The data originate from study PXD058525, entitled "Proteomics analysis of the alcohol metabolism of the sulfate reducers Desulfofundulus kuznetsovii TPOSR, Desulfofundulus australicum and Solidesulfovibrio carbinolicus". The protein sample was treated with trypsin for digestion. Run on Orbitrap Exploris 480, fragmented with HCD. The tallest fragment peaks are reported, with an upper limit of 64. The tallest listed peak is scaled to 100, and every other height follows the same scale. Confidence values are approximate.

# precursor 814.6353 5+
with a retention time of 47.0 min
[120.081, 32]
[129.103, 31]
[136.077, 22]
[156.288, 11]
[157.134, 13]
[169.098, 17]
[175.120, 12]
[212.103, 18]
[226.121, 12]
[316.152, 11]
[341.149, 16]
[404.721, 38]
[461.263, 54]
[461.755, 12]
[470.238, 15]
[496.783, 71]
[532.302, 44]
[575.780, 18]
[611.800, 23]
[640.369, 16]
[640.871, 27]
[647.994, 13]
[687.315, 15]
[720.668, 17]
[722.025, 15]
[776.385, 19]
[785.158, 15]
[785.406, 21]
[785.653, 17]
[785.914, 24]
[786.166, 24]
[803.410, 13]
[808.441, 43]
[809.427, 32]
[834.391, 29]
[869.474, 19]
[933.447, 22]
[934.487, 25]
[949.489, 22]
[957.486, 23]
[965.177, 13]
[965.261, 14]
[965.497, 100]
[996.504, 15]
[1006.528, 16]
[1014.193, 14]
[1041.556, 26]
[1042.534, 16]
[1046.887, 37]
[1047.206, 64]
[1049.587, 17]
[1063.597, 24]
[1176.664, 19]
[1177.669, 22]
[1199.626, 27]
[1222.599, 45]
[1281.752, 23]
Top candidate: RVPSPAEALAALPDQGVTDVALFSLQTVPGHEYHDLVR (90%)
Mods: none
Calculated mass: 4068.1069 Da
Error: +8.2 ppm
Backbone bonds with an ion: 9 of 37
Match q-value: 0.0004
Observed mass: 4068.140 Da
Identified fragments:
- F immonium, 120.081
- Y immonium, 136.077
- y1, 175.120
- int. VTD, 316.152
- int. PDQ, 341.149
- b8 2+, 404.721
- b9 2+, 461.263
- b10 2+, 496.783
- b11 2+, 532.302
- y10 2+, 611.800
- y6-NH3, 785.406
- b8, 808.441
- y16 2+, 949.489
- y18 2+, 1041.556
- b31 3+, 1046.887
- b11, 1063.597
- y10, 1222.599